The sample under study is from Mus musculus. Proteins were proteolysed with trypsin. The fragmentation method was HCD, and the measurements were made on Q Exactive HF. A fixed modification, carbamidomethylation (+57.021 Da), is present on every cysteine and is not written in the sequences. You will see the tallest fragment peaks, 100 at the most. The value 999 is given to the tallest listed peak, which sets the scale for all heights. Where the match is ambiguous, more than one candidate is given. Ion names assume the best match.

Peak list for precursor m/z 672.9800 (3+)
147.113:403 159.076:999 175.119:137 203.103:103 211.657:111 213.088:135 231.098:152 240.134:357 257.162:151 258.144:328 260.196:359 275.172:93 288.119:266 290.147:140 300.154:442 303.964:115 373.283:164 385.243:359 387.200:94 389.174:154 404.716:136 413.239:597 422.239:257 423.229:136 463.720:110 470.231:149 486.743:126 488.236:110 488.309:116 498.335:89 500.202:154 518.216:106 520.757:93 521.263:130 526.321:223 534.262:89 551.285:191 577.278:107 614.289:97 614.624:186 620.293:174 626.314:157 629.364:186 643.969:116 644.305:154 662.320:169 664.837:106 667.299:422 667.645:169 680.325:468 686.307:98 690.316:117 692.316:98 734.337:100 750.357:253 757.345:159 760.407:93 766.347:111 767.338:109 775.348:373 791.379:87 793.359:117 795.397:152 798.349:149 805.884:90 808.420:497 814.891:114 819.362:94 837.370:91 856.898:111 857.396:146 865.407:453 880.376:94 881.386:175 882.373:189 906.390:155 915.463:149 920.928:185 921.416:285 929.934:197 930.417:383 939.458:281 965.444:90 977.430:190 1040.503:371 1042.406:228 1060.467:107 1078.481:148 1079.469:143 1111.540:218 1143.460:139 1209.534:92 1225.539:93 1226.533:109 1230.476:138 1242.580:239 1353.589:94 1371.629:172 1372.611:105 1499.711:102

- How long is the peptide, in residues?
  17 residues long.

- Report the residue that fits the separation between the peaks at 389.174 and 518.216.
  Taking the difference yields 129.042, in agreement with glutamate (E), residue mass 129.043.

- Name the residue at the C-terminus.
  K, lysine.

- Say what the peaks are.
  147.113  y1
159.076  b2
203.103  int. ET-CO
213.088  int. ET-H2O
231.098  int. ET
257.162  y2-H2O
258.144  y2-NH3
275.172  y2
288.119  b3
389.174  b4
404.716  y6 2+
422.239  y3
470.231  y7 2+
488.236  int. ETEK
500.202  b5-H2O
518.216  b5
520.757  y8 2+
534.262  y4-NH3
551.285  y4
577.278  y14 3+
620.293  y15 3+
643.969  y16 3+
644.305  y16 3+ 13C
662.320  y5-H2O
667.299  parent-NH3 3+
680.325  y5
686.307  y11 2+
750.357  y12 2+
757.345  b7-H2O
775.348  b7
791.379  y6-NH3
798.349  b14 2+
805.884  y13-H2O 2+
808.420  y6
814.891  y13 2+
856.898  y14-NH3 2+
857.396  y14-NH3 2+ 13C
865.407  y14 2+
906.390  b8
920.928  y15-H2O 2+
921.416  y15-NH3 2+
929.934  y15 2+
939.458  y7
965.444  y16 2+
977.430  b9
1040.503  y8
1060.467  b10-H2O
1078.481  b10
1111.540  y9
1209.534  b11
1225.539  y10-NH3
1226.533  y10-NH3 13C
1242.580  y10
1371.629  y11
1499.711  y12

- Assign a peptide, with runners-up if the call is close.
  SAETEKEMATMKEEFQK - 0.99